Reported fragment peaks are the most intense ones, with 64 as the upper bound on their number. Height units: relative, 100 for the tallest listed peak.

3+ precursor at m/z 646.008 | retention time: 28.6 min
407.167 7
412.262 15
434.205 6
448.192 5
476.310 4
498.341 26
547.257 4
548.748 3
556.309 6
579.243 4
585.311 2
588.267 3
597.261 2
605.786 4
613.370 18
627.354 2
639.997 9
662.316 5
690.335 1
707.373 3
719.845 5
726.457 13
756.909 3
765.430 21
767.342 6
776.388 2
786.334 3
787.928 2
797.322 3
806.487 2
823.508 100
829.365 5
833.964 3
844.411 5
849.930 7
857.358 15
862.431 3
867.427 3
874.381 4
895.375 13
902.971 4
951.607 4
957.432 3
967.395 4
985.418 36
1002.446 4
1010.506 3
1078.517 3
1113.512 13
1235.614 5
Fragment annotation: 823.508 y_7 | 985.418 b_9 | 498.341 y_4 | 765.430 y_13^2 | 613.370 y_5 | 412.262 y_7^2 | 857.358 b_8 | 726.457 y_6 | 1113.512 b_10 | 639.997 parent-18^3 | 407.167 b_4 | 556.309 y_14^3 | 719.845 b_13^2 | 829.365 a_8 | 967.395 b_9-18 | 951.607 y_8 | 605.786 b_11^2 | 476.310 y_8^2 | 756.909 y_13-17^2 | 548.748 b_10-17^2 | 833.964 y_14^2 | 776.388 b_14^2 | 806.487 y_7-17
Hits:
  GPDHPH(ox)EAQKPLDLPIR - 40%
  GPDHP(ox)HEAQKPLDLPIR - 30%
The site of the modification is ambiguous.

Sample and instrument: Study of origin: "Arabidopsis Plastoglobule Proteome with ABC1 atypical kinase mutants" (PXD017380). The sample material stems from Arabidopsis thaliana. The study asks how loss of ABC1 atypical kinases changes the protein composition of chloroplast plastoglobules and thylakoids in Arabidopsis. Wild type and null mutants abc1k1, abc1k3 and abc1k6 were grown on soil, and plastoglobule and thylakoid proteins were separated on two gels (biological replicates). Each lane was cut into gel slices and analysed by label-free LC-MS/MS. Recorded for this sample: strain: Col-0; time: 2.5 weeks growth; medium: soil, 16 hour photoperiod. Cleaved with trypsin. For these measurements the instrument was Q Exactive.